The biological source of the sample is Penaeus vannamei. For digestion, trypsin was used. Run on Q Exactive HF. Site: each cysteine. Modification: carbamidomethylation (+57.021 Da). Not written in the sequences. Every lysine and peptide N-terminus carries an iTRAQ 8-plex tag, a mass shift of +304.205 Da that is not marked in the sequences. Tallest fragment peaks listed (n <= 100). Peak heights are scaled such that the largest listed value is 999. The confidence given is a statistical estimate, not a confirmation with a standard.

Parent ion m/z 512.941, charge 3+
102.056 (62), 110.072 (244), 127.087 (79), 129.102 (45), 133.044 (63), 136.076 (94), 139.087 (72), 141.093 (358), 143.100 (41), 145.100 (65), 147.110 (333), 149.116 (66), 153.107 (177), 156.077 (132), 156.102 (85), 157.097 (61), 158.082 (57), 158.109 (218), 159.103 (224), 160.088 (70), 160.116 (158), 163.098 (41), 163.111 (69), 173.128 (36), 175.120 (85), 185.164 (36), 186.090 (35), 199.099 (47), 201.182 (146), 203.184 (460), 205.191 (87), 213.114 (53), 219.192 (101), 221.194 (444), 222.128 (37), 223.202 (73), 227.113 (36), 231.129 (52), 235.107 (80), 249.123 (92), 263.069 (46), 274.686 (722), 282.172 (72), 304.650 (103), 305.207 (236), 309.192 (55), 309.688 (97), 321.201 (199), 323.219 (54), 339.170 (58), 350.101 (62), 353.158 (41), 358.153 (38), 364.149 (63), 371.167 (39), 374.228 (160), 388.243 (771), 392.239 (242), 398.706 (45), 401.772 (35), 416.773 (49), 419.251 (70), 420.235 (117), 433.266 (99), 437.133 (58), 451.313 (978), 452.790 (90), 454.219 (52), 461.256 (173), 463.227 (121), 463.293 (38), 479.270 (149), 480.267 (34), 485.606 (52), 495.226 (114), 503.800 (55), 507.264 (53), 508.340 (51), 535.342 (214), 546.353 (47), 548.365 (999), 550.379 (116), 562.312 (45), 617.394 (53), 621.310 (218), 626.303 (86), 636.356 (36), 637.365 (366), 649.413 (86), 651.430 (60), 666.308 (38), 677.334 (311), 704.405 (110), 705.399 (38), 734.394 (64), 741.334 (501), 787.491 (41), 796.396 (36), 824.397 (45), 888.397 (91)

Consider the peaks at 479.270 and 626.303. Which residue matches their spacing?
The match is methionine (M) with oxidation: gap 147.033, residue mass 147.035.

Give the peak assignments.
274.686 → y2++
305.207 → intact tag
392.239 → b1
451.313 → y1
461.256 → b2-H2O
479.270 → b2
507.264 → prec-NH3+++
548.365 → y2
626.303 → b3
649.413 → y3
677.334 → b4-CH4SO
741.334 → b4
824.397 → b5-CH4SO
888.397 → b5

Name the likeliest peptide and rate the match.
SSM(+15.99)DFTPK
Assignment confidence: 99%

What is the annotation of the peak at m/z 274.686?
Peak at m/z 274.686, assigned y2++: the last 2 residues (PK), charge 2+.